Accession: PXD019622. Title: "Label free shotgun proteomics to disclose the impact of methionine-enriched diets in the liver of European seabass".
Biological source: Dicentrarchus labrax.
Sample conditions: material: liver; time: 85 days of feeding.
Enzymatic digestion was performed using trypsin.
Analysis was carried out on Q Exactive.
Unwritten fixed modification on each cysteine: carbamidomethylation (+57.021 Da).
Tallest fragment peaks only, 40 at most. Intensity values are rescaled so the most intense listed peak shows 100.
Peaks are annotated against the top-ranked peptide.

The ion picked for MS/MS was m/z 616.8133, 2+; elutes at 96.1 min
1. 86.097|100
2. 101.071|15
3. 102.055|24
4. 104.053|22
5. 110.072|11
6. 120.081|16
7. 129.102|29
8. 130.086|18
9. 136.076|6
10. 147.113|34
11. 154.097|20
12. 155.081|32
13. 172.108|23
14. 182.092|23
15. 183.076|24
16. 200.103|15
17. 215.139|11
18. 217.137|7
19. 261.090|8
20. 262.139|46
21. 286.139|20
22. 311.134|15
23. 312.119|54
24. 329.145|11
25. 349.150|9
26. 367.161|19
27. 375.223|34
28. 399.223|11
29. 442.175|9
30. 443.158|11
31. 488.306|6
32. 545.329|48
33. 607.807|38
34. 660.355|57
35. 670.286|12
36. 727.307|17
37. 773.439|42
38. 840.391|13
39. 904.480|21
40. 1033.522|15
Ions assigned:
147.113: y1
262.139: y2
375.223: y3
488.306: y4
545.329: y5
660.355: y6
773.439: y7
904.480: y8
1033.522: y9
200.103: b2
329.145: b3
129.102: y1-H2O
130.086: y1-NH3
182.092: b2-H2O
183.076: b2-NH3
311.134: b3-H2O
312.119: b3-NH3
442.175: b4-H2O
443.158: b4-NH3
670.286: b6-H2O
727.307: b7-H2O
840.391: b8-H2O
101.071: a1
172.108: a2
607.807: p-H2O^2+
261.090: int(EM)
286.139: int(LDG)
399.223: int(LDGL)
86.097: imm(L/I)
102.055: imm(E)
104.053: imm(M)
Possible identities:
- QAEMLDGLLDK, probability 0.99
Modified residues: none; Elemental formula: C52H89N13O19S; Precursor error: +0.2 ppm; Intensity explained: 86%; Bond coverage: 9 of 10; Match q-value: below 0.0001; Protein's organism: Dicentrarchus labrax; Neutral mass: 1231.612 Da; Order not fixed by the main ion series: Q1-A2